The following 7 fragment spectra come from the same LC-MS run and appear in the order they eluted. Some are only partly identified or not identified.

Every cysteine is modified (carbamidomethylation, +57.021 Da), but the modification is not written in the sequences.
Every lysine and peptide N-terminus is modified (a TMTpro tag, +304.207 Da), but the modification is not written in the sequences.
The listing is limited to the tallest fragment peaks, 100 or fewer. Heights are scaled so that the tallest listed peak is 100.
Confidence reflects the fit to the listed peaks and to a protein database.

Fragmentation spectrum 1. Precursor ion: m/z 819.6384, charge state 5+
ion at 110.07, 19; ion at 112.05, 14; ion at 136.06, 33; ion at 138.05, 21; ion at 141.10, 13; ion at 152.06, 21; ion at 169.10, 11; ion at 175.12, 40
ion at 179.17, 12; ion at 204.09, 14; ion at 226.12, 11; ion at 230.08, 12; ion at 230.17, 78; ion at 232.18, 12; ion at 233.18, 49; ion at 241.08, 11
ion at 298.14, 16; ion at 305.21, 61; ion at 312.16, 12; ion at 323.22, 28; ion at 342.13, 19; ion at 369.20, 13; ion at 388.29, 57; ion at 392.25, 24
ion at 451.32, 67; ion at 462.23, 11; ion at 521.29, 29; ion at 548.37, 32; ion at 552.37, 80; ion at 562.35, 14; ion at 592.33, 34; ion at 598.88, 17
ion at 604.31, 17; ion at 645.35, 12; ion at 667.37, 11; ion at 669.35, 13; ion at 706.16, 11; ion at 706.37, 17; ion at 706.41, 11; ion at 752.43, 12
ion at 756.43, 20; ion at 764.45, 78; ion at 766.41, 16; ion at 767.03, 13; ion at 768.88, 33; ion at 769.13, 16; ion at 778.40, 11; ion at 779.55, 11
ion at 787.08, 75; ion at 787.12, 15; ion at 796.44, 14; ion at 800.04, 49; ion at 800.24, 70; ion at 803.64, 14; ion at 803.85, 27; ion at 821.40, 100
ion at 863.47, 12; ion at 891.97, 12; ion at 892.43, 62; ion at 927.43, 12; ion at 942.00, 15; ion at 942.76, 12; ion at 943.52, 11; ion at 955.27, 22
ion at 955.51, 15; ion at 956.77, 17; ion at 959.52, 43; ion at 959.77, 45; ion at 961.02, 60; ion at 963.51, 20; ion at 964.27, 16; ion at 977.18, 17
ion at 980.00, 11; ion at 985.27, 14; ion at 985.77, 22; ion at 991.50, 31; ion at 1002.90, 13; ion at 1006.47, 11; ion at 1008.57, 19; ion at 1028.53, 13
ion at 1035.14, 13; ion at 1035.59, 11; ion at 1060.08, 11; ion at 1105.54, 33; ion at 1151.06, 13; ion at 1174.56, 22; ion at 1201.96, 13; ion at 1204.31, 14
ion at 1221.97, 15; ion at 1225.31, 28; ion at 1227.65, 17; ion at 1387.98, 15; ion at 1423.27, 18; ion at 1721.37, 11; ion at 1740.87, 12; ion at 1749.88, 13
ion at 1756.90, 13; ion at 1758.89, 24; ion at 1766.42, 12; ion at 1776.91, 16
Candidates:
  SEANDAVNS[+79.9663]STKEEKGEEKPDTK | 40%
  SEANDAVNSST[+79.9663]KEEKGEEKPDTK | 30%
  SEANDAVNSS[+79.9663]TKEEKGEEKPDTK | 30%
Taxon: Homo sapiens
Measured neutral mass: 4093.156 Da
Fragment assignments for the first candidate:
cleaved tag	305.21
b1	392.25
y1	451.32
b2	521.29
y2	552.37
b3	592.33
y5^2+	598.88
b4	706.37
y8^2+	756.43
y4	764.45
prec-H3PO4^5+	800.04
prec-H3PO4^5+ iso1	800.24
b5	821.40
b6	892.43
a7	963.51
b7	991.50
b8	1105.54
b9-H3PO4	1174.56

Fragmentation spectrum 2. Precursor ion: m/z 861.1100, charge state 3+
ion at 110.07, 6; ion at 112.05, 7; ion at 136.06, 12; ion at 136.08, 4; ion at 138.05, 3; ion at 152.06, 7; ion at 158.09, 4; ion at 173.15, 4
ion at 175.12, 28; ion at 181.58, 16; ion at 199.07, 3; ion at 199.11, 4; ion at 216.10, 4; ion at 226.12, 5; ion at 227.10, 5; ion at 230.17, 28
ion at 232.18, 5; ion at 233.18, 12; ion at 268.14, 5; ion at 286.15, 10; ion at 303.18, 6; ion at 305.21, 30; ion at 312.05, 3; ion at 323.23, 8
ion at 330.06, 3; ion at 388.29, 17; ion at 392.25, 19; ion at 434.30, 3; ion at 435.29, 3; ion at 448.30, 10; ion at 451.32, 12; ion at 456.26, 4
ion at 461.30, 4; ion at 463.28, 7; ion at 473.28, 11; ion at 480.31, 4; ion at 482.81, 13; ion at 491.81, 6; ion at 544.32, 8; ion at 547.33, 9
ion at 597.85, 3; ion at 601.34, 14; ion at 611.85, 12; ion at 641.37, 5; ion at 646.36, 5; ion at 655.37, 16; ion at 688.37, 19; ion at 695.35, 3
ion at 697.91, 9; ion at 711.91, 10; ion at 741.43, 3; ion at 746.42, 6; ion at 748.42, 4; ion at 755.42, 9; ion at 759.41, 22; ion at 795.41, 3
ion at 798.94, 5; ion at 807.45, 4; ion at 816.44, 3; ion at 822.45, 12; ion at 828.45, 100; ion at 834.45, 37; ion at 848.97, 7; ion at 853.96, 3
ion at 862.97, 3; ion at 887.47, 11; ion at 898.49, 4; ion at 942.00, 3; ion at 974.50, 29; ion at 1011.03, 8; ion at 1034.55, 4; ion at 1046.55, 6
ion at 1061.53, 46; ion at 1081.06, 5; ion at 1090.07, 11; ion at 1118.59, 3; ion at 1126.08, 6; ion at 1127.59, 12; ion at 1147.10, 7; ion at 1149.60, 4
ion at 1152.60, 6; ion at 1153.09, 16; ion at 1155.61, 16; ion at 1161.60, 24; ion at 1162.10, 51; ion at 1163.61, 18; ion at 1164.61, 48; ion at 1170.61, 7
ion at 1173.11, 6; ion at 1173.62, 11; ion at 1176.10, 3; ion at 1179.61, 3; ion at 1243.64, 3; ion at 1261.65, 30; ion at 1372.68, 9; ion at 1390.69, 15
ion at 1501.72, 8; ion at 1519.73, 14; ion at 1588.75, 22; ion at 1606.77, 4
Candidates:
  SAKS[+79.9663]EESLSSQASGAGLQR | 99%
Mods: phosphorylation on S4
Monoisotopic mass: 2580.3042 Da
Intensity explained: 53%
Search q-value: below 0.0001
Taxon: Homo sapiens
Measured neutral mass: 2580.308 Da
Fragment assignments:
y1-NH3	158.09
y1	175.12
internal SQ	216.10
y2-NH3	286.15
y2	303.18
cleaved tag	305.21
b1	392.25
a2	435.29
b3^2+	448.30
y4-NH3	456.26
b2	463.28
y4	473.28
b4-H3PO4^2+	482.81
y5	544.32
b5-H3PO4^2+	547.33
y6	601.34
b6-H3PO4^2+	611.85
b7-H3PO4^2+	655.37
y7	688.37
b7-H2O^2+	695.35
b8-H3PO4^2+	711.91
b9-H3PO4^2+	755.42
y8	759.41
b9-H2O^2+	795.41
b10-H3PO4^2+	798.94
prec-H3PO4^3+	828.45
b11-H3PO4^2+	862.97
y9	887.47
b12-H3PO4^2+	898.49
b13-H3PO4^2+	942.00
y10	974.50
y17-H3PO4^2+	1011.03
b16-H3PO4^2+	1034.55
y18-H3PO4^2+	1046.55
y11	1061.53
b5-H2O	1173.62
y13-H2O	1243.64
y13	1261.65
y14-H2O	1372.68
y14	1390.69
y15-H2O	1501.72
y15	1519.73
y16-H3PO4	1588.75

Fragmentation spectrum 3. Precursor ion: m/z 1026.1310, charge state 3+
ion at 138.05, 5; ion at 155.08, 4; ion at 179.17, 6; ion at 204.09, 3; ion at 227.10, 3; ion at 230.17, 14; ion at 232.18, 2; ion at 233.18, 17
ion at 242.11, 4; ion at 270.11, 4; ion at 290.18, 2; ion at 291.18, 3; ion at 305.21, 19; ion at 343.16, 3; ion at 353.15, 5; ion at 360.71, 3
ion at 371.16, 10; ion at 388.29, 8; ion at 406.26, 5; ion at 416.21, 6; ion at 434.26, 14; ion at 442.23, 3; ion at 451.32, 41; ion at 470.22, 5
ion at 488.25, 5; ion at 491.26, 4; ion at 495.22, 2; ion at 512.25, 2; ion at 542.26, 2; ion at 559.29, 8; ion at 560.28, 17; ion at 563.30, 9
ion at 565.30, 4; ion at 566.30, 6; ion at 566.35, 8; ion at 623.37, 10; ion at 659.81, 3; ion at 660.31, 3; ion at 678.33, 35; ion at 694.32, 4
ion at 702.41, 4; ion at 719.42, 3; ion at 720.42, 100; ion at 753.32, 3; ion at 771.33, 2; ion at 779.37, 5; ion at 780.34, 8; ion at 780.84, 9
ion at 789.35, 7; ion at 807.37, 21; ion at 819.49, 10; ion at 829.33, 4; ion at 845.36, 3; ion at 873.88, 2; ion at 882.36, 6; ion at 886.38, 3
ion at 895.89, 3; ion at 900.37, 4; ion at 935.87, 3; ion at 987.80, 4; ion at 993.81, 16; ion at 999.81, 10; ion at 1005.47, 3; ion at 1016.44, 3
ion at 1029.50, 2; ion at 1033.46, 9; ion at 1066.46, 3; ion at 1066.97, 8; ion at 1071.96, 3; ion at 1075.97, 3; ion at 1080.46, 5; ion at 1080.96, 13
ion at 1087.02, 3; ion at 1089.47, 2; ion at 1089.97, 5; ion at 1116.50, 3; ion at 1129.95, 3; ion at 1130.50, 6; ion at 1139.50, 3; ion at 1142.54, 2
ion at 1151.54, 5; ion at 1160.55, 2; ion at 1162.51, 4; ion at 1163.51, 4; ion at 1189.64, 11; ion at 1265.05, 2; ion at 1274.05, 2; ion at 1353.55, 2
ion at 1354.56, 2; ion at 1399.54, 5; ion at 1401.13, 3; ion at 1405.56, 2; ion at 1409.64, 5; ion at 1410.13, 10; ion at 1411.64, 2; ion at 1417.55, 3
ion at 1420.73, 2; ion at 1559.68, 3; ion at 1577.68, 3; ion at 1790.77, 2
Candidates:
  EEDEPEERS[+79.9663]GDETPGSEVPGDK | 90%
  EEDEPEERSGDET[+79.9663]PGSEVPGDK | 10%
Mods: phosphorylation on S9
Monoisotopic mass: 3075.3691 Da
Intensity explained: 56%
Taxon: Homo sapiens
Measured neutral mass: 3075.371 Da
Fragment assignments for the first candidate:
internal PG	155.08
internal EP	227.10
internal PGS	242.11
internal PGD	270.11
cleaved tag	305.21
internal TPGS	343.16
y4^2+	360.71
internal PGSE	371.16
a1	406.26
b1	434.26
y1	451.32
internal PGSEV	470.22
internal PEER	512.25
b2	563.30
y2	566.35
y3	623.37
b8^2+	659.81
b3-H2O	660.31
b3	678.33
b9-H3PO4^2+	694.32
y4-H2O	702.41
y4	720.42
a4	779.37
b11-H3PO4^2+	780.34
b11-H3PO4^2+ iso1	780.84
b4	807.37
y5	819.49
b11^2+	829.33
b13-NH3^2+	935.87
a6	1005.47
b6	1033.46
b17-H3PO4^2+	1080.46
b7	1162.51
b7 iso1	1163.51
y9	1189.64
b11-H3PO4	1559.68

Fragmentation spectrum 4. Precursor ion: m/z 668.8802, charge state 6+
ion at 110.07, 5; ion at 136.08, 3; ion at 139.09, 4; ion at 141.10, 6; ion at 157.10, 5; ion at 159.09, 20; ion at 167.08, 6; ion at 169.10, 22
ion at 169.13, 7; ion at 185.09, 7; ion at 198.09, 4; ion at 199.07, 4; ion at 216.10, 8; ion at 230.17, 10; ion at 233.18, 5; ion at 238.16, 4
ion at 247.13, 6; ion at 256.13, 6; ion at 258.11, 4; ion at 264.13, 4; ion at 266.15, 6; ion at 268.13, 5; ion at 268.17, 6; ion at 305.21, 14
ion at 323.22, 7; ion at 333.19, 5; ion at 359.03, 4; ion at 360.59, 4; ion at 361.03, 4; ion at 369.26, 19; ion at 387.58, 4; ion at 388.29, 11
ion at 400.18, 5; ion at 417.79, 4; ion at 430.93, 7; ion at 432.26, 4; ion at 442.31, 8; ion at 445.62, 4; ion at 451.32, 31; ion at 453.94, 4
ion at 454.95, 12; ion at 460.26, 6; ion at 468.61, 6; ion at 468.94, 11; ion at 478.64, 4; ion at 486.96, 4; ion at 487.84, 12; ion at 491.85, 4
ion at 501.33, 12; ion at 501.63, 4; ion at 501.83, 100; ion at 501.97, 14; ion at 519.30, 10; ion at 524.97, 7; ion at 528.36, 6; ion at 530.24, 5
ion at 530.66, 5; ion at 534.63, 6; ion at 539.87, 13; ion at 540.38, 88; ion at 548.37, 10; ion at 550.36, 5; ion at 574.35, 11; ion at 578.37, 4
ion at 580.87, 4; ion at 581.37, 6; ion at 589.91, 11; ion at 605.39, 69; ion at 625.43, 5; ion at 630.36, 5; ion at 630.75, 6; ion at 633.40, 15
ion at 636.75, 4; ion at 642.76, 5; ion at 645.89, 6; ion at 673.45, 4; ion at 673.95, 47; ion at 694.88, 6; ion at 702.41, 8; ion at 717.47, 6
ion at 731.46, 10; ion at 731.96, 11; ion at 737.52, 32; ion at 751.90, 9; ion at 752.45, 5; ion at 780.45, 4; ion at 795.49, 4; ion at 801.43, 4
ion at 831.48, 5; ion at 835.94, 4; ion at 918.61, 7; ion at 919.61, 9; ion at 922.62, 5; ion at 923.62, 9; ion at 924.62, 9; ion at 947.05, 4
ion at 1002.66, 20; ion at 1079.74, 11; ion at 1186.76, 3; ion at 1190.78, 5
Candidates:
  KPPAPPS[+79.9663]PVQSQSPSTNWSPAVPVKK | 99%
Mods: phosphorylation on S7
Monoisotopic mass: 4007.2392 Da
Intensity explained: 54%
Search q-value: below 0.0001
Taxon: Homo sapiens
Measured neutral mass: 4007.238 Da
Fragment assignments:
internal PA-CO	141.10
internal SP-CO	157.10
immonium W	159.09
internal SP-H2O	167.08
internal PA	169.10
internal SP	185.09
internal QS-H2O	198.09
internal QS	216.10
internal SPA	256.13
internal PPA	266.15
internal PAV	268.17
cleaved tag	305.21
y4^3+	360.59
b1^2+	369.26
internal SQSP	400.18
b2^2+	417.79
y2^2+	442.31
y1	451.32
internal PPAPP	460.26
y3^2+	491.85
b4^2+	501.83
y4^2+	540.38
b5^2+	550.36
y5^2+	589.91
y6^2+	625.43
b7-H3PO4^2+	633.40
y7^2+	673.95
y8^2+	717.47
b9-H3PO4^2+	731.46
b9-H3PO4^2+ iso1	731.96
b1	737.52
b9^2+	780.45
b10-H3PO4^2+	795.49
b4	1002.66
y4	1079.74

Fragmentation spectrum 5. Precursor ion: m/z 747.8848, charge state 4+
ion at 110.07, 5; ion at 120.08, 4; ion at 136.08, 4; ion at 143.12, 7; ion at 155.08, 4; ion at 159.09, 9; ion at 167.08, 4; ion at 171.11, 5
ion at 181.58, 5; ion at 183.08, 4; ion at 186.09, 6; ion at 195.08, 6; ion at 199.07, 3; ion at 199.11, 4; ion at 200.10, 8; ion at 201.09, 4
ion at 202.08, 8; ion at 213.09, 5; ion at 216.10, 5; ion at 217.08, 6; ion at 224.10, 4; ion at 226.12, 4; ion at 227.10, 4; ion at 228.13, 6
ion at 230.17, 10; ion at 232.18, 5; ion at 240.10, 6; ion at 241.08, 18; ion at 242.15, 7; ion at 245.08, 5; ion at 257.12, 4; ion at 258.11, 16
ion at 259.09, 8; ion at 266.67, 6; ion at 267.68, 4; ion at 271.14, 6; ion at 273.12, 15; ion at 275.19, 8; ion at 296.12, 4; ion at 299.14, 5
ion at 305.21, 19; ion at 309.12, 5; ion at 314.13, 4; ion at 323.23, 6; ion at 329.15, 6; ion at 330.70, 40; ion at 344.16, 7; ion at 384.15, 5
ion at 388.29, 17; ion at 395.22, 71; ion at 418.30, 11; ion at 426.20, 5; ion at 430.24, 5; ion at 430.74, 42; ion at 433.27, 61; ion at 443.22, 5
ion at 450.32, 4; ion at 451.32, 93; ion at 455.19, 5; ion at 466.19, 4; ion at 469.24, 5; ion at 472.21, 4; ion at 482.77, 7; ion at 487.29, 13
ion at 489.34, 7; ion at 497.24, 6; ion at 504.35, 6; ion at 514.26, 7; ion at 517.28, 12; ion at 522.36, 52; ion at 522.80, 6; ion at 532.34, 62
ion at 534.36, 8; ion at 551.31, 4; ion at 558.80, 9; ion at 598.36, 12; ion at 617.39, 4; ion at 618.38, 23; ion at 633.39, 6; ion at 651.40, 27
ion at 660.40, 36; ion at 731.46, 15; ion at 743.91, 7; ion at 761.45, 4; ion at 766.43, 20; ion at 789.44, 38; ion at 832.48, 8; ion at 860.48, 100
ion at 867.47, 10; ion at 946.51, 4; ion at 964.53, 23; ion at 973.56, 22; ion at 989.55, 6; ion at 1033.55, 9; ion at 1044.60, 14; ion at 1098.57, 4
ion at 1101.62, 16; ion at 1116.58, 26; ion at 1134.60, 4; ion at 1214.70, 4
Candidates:
  QVQEAIAGISNAAQATS[+79.9663]PTDEAK | 98%
Mods: phosphorylation on S17
Monoisotopic mass: 2987.5098 Da
Intensity explained: 61%
Taxon: Homo sapiens
Measured neutral mass: 2987.510 Da
Fragment assignments:
internal GI-CO	143.12
internal GI	171.11
internal EA-H2O	183.08
internal NA	186.09
internal TD-H2O	199.07
internal PT	199.11
internal AQ	200.10
internal EA	201.09
internal SN	202.08
internal TD	217.08
internal VQ	228.13
internal QE-H2O	240.10
internal IAG	242.15
internal DE	245.08
internal NAA	257.12
internal QE	258.11
internal AAQ	271.14
internal SNA	273.12
internal PTD-H2O	296.12
cleaved tag	305.21
internal PTD	314.13
internal QEA	329.15
internal SNAA	344.16
b1	433.27
y1	451.32
y6^2+	482.77
a2	504.35
y7-H3PO4^2+	517.28
y2	522.36
b2	532.34
y3-H2O	633.39
y3	651.40
b3	660.40
a4	761.45
y4	766.43
b4	789.44
a5	832.48
b5	860.48
y5	867.47
y6-H2O	946.51
y6	964.53
b6	973.56
y7-H3PO4	1033.55
b7	1044.60
b8	1101.62
y8-H3PO4	1134.60
b9	1214.70

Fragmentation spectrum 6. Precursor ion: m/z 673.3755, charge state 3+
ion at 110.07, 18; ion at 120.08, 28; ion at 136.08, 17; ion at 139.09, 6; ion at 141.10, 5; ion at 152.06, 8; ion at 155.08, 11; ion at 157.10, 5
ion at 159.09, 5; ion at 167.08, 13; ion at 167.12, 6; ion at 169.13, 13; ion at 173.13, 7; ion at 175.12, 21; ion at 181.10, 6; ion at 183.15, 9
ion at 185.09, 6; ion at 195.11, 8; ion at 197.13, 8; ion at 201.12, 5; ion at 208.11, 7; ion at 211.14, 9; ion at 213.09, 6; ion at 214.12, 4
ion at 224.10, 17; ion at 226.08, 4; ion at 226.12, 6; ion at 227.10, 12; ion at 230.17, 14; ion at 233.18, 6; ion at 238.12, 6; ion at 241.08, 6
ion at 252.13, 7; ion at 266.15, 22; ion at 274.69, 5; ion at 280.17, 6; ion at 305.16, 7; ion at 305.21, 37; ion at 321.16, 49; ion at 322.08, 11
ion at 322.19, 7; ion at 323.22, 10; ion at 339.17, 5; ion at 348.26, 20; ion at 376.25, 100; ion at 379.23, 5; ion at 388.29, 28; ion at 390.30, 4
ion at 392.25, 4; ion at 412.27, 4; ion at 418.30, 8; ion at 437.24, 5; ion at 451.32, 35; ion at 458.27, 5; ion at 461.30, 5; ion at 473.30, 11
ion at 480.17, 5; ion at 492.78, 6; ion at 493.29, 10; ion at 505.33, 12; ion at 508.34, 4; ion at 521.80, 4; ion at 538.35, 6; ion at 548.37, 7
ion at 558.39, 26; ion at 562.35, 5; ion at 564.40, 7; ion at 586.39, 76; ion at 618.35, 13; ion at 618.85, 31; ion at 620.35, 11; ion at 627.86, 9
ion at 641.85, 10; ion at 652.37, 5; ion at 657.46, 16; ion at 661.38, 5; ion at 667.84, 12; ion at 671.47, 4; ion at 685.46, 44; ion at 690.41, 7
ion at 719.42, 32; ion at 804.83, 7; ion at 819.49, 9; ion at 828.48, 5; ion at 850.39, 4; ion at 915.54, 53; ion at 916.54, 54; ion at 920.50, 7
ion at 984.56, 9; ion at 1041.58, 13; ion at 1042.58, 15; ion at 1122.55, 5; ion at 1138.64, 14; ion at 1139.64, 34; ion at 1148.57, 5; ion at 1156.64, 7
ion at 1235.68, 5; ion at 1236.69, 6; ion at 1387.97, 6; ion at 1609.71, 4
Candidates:
  APLVPPGS[+79.9663]PVVNALFR | 99%
Mods: phosphorylation on S8
Monoisotopic mass: 2017.1086 Da
Intensity explained: 49%
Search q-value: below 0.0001
Taxon: Homo sapiens
Measured neutral mass: 2017.105 Da
Fragment assignments:
immonium F	120.08
y1	175.12
internal PPG	252.13
y2-NH3	305.16
cleaved tag	305.21
internal PGS[+79.9663]	322.08
y2	322.19
a1	348.26
b1	376.25
y8^2+	458.27
b2	473.30
y9-H3PO4^2+	492.78
a3	558.39
b3	586.39
y12-H3PO4^2+	618.35
y5	620.35
a4	657.46
b4	685.46
y6	719.42
y8	915.54
y8 iso1	916.54
y9-H3PO4	984.56
y10-H3PO4	1041.58
y10-H3PO4 iso1	1042.58
y11-H3PO4	1138.64
y12-H3PO4	1235.68
y12-H3PO4 iso1	1236.69

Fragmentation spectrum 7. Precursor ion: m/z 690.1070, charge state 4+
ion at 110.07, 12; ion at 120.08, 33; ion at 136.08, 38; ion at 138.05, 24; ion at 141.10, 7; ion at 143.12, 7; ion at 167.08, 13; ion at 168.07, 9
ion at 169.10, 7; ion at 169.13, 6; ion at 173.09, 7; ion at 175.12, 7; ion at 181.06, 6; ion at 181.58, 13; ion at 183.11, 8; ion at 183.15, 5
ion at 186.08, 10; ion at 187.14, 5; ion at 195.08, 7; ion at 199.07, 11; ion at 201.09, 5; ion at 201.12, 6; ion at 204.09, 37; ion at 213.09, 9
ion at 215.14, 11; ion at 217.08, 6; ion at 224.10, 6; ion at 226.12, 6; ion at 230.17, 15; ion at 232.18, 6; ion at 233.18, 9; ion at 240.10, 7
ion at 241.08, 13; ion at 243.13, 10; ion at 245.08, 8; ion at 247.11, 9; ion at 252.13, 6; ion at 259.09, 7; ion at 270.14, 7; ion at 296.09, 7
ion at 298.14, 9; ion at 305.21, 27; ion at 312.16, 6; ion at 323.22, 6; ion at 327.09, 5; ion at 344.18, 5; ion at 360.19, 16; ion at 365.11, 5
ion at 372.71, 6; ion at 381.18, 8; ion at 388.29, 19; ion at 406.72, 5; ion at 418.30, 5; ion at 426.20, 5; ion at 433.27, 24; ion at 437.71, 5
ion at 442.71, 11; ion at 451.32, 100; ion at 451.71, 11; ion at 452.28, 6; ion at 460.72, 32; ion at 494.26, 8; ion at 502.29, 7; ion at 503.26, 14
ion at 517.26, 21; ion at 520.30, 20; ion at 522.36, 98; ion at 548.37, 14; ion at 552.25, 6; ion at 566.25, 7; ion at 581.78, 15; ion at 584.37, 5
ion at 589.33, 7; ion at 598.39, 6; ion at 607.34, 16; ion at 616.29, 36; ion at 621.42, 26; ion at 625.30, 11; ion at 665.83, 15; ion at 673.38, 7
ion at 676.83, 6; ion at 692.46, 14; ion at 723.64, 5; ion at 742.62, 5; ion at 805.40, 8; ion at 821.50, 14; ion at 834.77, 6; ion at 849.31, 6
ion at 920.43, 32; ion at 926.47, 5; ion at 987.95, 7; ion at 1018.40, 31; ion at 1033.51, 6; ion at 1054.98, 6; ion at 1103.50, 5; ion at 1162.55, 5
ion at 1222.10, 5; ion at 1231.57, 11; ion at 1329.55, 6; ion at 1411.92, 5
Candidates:
  QSSES[+79.9663]DIESVIYTIEAVAK | 80%
  QSS[+79.9663]ESDIESVIYTIEAVAK | 15%
Taxon: Homo sapiens
Measured neutral mass: 2756.399 Da
Fragment assignments for the first candidate:
immonium Y	136.08
cleaved tag	305.21
internal TIE	344.18
b1	433.27
y1	451.32
b2-H2O	502.29
b2	520.30
y2	522.36
b3-H2O	589.33
b3	607.34
y3	621.42
y4	692.46
b5-H3PO4	805.40
y5	821.50
b6-H3PO4	920.43
b6	1018.40
b7-H3PO4	1033.51
b8-H3PO4	1162.55
b9-H2O	1329.55

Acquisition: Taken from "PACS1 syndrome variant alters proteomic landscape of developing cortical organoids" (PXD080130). The sample under study is from Homo sapiens. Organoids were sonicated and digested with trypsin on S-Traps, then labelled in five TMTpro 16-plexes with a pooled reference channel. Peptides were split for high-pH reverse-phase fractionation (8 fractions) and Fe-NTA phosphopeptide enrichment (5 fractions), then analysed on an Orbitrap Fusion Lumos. The sample: material: cortical organoids. The sample was digested using trypsin. Instrument: Orbitrap Fusion Lumos (fragmentation by HCD).